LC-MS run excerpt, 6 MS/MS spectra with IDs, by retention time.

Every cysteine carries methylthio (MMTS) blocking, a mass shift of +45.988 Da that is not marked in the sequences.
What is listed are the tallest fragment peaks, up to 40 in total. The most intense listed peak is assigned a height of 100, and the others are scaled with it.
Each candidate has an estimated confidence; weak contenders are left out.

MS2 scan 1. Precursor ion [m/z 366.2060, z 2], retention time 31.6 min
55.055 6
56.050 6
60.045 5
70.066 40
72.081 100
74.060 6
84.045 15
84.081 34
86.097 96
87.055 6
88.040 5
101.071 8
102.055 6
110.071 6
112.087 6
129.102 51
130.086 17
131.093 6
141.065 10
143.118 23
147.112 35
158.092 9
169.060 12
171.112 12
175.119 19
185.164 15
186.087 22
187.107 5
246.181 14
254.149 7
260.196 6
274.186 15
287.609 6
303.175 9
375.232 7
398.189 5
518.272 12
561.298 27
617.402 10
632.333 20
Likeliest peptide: VAGESLR (probable, 90%)
Calculated monoisotopic mass: 730.3974 Da | Precursor mass error: +0.1 ppm | Backbone bonds with an ion: 4 of 6 | Measured neutral mass: 730.397 Da
Assigned peaks: 60.05 imm. S, 72.08 imm. V, 84.05 imm. E-H2O, 86.10 imm. L/I, 102.06 imm. E, 112.09 imm. R-NH3, 143.12 a2, 158.09 y1-NH3, 171.11 b2, 175.12 y1, 375.23 y3, 561.30 y5, 632.33 y6

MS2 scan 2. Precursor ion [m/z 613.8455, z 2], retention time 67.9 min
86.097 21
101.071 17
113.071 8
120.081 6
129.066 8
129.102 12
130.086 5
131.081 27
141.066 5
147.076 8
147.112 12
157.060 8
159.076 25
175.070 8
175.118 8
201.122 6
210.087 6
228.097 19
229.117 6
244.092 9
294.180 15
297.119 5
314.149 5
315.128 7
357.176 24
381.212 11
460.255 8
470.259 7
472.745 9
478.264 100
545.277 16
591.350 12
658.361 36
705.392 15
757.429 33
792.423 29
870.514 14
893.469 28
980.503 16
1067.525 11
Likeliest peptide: LDQLVIQQNR (secure, 99%)
Calculated monoisotopic mass: 1225.6779 Da | Precursor mass error: -1.2 ppm | Backbone bonds with an ion: 6 of 9 | Measured neutral mass: 1225.676 Da
Assigned peaks: 86.10 imm. L/I, 101.07 imm. Q, 175.12 y1, 201.12 a2, 229.12 b2, 357.18 b3, 470.26 b4, 545.28 y4, 658.36 y5, 757.43 y6, 870.51 y7

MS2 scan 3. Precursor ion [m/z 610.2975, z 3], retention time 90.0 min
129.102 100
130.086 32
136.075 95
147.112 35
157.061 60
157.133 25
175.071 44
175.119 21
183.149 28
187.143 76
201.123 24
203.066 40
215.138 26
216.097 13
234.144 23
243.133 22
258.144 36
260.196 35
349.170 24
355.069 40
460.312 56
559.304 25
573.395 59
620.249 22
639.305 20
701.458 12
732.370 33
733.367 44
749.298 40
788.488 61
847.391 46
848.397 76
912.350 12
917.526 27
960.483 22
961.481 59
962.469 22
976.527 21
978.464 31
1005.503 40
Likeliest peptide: SDSSKDEYESQISLLK (secure, 99%)
Calculated monoisotopic mass: 1827.8738 Da | Precursor mass error: -1.7 ppm | Backbone bonds with an ion: 11 of 15 | Measured neutral mass: 1827.871 Da
Assigned peaks: 129.10 y1-H2O, 130.09 y1-NH3, 136.08 imm. Y, 147.11 y1, 175.07 a2, 187.14 y3(2+), 201.12 int. IS, 203.07 b2, 216.10 int. SQ, 260.20 y2, 460.31 y4, 573.40 y5, 620.25 b6, 701.46 y6, 749.30 b7, 788.49 y7, 912.35 b8, 917.53 y8

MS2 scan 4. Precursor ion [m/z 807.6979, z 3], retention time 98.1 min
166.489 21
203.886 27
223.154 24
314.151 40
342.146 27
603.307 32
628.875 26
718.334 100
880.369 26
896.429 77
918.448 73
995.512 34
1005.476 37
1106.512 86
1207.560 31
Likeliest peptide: IFVM(ox)EDEYQGSTSSIDEAEVR (probable, 90%)
Calculated monoisotopic mass: 2420.0690 Da | Precursor mass error: +1.2 ppm | Backbone bonds with an ion: 6 of 20 | Measured neutral mass: 2420.072 Da
Assigned peaks: 603.31 y5, 718.33 y6, 880.37 b7, 918.45 y8, 1005.48 y9, 1106.51 y10

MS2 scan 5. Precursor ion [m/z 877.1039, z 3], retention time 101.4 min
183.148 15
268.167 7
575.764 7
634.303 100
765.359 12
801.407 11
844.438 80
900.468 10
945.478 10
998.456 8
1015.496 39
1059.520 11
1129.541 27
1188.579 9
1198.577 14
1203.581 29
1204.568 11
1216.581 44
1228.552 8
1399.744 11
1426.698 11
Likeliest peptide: STLLRDDVDNSPLGSNTPLPSSESK (probable, 90%)
Calculated monoisotopic mass: 2628.2879 Da | Precursor mass error: +0.8 ppm | Backbone bonds with an ion: 11 of 24 | Measured neutral mass: 2628.290 Da
Assigned peaks: 268.17 int. PLG, 634.30 y6, 801.41 b7, 844.44 y8, 900.47 b8, 945.48 y9, 998.46 b9-NH3, 1015.50 b9, 1059.52 y10, 1129.54 b10, 1188.58 a11, 1198.58 b23(2+), 1203.58 y12, 1216.58 b11, 1426.70 b13

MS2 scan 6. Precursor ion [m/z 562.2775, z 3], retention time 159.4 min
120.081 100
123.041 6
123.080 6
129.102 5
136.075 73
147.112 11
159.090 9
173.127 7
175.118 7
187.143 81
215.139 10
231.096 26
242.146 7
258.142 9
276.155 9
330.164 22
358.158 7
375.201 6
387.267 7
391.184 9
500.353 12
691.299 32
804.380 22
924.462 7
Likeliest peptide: TEVLQYFLNWDEK (secure, 99%)
Calculated monoisotopic mass: 1683.8144 Da | Precursor mass error: -2.2 ppm | Backbone bonds with an ion: 7 of 12 | Measured neutral mass: 1683.811 Da
Assigned peaks: 120.08 imm. F, 129.10 y1-H2O, 136.08 imm. Y, 147.11 y1, 159.09 imm. W, 231.10 b2, 242.15 int. LQ, 258.14 y2-H2O, 276.16 y2, 330.16 b3, 375.20 int. FLN, 391.18 y3, 691.30 y5, 804.38 y6

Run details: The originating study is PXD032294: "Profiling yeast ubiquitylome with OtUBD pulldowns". The sample was prepared from Saccharomyces cerevisiae. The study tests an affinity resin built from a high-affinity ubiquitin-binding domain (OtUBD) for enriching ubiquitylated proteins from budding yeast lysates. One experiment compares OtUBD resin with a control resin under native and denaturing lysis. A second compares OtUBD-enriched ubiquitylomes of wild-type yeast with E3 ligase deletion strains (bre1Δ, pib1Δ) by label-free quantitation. Experimental condition: material: whole cell lysate, affinity pulldown eluate; medium: YPD; time: mid-exponential phase. Peptides were produced with trypsin as the protease. The measurements were made on Q Exactive.